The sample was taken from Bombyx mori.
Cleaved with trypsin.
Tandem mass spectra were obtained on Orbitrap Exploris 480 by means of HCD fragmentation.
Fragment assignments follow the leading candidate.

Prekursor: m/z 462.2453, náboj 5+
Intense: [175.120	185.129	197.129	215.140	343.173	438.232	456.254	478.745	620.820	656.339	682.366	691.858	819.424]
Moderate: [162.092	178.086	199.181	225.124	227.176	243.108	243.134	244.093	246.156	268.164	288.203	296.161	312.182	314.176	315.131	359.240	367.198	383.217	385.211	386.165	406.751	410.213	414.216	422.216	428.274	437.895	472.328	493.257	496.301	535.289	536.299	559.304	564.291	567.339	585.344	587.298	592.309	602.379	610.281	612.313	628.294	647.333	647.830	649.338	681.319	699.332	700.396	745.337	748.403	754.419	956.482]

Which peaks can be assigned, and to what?
y1 = 175.120, y2 = 312.182, y3 = 383.217, y4 = 496.301, y5 = 567.339, y6 = 682.366, y7 = 819.424, y7^2 = 410.213, y8 = 956.482, y8^2 = 478.745, y9^2 = 535.289, y10^2 = 592.309, y11^2 = 620.820, y11^3 = 414.216, y12^2 = 656.339, y12^3 = 437.895, y13^2 = 691.858, y14^2 = 748.403, b2 = 243.134, b3 = 314.176, b4 = 385.211, b5 = 456.254, b7 = 628.294, b8 = 699.332, y11-NH3^2 = 612.313, y12-H2O^2 = 647.333, y12-NH3^2 = 647.830, b2-H2O = 225.124, b3-H2O = 296.161, b4-H2O = 367.198, b5-H2O = 438.232, b7-H2O = 610.281, b8-H2O = 681.319, a2 = 215.140, int. LA = 185.129, int. LL-CO = 199.181, int. LL = 227.176, int. AGN = 243.108, int. AGD = 244.093, int. AAGD = 315.131, int. GNLH = 422.216

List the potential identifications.
ELAAAGDALLAAGNLHHDALAHR (near certain)

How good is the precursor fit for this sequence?
m/z (calc) = 462.2449; error = +0.9 ppm.

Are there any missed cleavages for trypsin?
No missed sites.

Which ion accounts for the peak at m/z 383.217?
m/z 383.217, ion y3, the last 3 residues (AHR), charge 1+.